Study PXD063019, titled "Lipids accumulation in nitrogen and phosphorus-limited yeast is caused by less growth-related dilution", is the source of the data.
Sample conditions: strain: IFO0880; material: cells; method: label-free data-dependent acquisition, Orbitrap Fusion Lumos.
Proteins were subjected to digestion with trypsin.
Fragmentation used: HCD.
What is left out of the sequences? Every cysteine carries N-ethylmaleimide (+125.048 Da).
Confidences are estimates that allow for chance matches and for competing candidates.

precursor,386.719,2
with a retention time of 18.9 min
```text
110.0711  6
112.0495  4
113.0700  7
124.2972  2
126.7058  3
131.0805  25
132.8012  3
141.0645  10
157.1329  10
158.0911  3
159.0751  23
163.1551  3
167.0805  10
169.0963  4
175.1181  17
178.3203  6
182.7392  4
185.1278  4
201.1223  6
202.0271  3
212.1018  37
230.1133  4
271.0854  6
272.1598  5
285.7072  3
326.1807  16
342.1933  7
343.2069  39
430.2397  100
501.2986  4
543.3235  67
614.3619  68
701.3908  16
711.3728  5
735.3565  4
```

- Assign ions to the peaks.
  y1 at 175.1181 | y3 at 343.2069 | y4 at 430.2397 | y5 at 543.3235 | y6 at 614.3619 | y7 at 701.3908 | b2 at 159.0751 | b3 at 230.1133 | y1-NH3 at 158.0911 | y3-NH3 at 326.1807 | y7-H2O^2 at 342.1933 | b2-H2O at 141.0645 | b3-H2O at 212.1018 | a2 at 131.0805 | internal AL-CO at 157.1329 | internal PA at 169.0963 | internal AL at 185.1278 | internal LS at 201.1223 | internal SAL at 272.1598

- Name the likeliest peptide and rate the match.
  1) ASALSPAR, probability 0.99

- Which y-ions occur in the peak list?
  y1, y3, y4, y5, y6 and y7.

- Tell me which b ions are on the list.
  b2 and b3.